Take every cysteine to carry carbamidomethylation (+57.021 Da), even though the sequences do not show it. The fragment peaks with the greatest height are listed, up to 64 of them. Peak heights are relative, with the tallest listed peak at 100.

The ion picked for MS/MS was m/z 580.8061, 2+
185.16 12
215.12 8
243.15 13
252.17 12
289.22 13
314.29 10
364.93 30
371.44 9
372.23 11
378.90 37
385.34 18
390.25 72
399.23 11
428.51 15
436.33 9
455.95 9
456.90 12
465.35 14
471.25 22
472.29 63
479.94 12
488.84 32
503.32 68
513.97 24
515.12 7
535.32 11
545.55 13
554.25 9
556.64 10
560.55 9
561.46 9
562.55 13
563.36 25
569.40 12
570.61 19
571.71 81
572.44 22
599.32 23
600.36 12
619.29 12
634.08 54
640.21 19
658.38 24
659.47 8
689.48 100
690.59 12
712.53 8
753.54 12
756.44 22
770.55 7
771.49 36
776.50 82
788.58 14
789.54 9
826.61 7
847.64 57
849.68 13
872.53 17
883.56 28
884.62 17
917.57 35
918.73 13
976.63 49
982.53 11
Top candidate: ALEASWITNR [near certain]
Chemical formula: C51H81N15O16 | Monoisotopic mass: 1159.5986 Da | Precursor error: -0.8 ppm | Explained intensity: 53% | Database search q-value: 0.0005 | Protein: Large ribosomal subunit protein uL16 (rplP, P14577) | Location: 36-45 | Specificity: one end was not made by the enzyme | Order taken from the database: N9-R10
Explained peaks: 289.22 [y2], 390.25 [y3], 503.32 [y4], 689.48 [y5], 776.50 [y6], 847.64 [y7], 976.63 [y8], 488.84 [y8++], 545.55 [y9++], 185.16 [b2], 314.29 [b3], 385.34 [b4], 472.29 [b5], 658.38 [b6], 771.49 [b7], 872.53 [b8], 753.54 [b7-H2O], 571.71 [precursor-H2O++], 659.47 [b6 M+1], 690.59 [y5 M+1]

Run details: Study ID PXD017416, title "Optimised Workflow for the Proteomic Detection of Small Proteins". Organism of origin: Bacillus subtilis subsp. subtilis str. 168. Sample details: strain: 168 trp+; material: cells; extract: trypsin digest; method: LTQ Orbitrap Elite, CID. The digest was prepared with trypsin. Fragmentation mode: CID. MS2 resolution: low (0.5 m/z tolerance).